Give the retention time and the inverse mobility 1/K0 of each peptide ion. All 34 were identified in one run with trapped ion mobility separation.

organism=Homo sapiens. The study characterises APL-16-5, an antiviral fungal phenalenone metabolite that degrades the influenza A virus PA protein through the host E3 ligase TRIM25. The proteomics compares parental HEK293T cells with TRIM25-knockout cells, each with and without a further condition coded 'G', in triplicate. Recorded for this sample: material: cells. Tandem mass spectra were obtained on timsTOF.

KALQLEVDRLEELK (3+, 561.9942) RT 46.5 min; 1/K0 = 0.881
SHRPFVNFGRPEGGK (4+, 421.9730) RT 16.8 min; 1/K0 = 0.795
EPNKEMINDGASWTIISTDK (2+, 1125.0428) RT 52.5 min; 1/K0 = 1.252
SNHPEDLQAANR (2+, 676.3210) RT 8.2 min; 1/K0 = 0.962
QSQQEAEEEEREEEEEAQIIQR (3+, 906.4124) RT 35.5 min; 1/K0 = 0.977
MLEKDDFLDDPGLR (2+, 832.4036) RT 50.5 min; 1/K0 = 1.099
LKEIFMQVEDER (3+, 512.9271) RT 43.3 min; 1/K0 = 0.810
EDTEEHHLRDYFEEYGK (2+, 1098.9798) RT 39.1 min; 1/K0 = 1.199
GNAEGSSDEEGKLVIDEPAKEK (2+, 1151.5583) RT 21.8 min; 1/K0 = 1.291
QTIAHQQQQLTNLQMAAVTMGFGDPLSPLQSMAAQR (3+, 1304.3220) RT 84.8 min; 1/K0 = 1.201
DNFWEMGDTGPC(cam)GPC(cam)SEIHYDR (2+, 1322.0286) RT 59.2 min; 1/K0 = 1.287
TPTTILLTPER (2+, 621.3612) RT 46.6 min; 1/K0 = 0.937
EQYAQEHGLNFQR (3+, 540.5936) RT 25.5 min; 1/K0 = 0.829
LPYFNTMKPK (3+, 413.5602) RT 37.4 min; 1/K0 = 0.793
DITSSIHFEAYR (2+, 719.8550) RT 48.6 min; 1/K0 = 1.047
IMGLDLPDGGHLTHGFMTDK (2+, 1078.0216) RT 63.8 min; 1/K0 = 1.256
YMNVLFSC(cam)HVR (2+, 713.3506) RT 45.7 min; 1/K0 = 1.021
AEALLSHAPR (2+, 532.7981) RT 18.4 min; 1/K0 = 0.906
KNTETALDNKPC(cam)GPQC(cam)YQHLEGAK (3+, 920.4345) RT 20.0 min; 1/K0 = 1.007
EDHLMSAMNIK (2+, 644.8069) RT 34.7 min; 1/K0 = 0.972
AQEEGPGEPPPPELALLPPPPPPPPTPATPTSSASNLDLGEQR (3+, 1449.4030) RT 79.5 min; 1/K0 = 1.246
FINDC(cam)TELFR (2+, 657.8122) RT 52.4 min; 1/K0 = 0.962
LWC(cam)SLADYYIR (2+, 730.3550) RT 71.3 min; 1/K0 = 0.991
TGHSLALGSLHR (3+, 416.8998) RT 19.7 min; 1/K0 = 0.776
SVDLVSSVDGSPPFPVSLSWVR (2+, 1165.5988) RT 86.5 min; 1/K0 = 1.274
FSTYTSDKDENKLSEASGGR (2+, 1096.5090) RT 18.2 min; 1/K0 = 1.199
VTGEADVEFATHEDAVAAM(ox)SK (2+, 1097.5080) RT 35.7 min; 1/K0 = 1.319
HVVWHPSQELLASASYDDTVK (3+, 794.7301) RT 47.9 min; 1/K0 = 0.958
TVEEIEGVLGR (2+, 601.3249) RT 47.9 min; 1/K0 = 0.933
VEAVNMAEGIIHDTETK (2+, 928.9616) RT 56.7 min; 1/K0 = 1.168
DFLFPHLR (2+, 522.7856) RT 60.2 min; 1/K0 = 0.870
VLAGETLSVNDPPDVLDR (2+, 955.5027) RT 59.1 min; 1/K0 = 1.166
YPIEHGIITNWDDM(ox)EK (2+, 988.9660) RT 44.9 min; 1/K0 = 1.168
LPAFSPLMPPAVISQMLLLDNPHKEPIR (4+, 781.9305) RT 88.8 min; 1/K0 = 0.991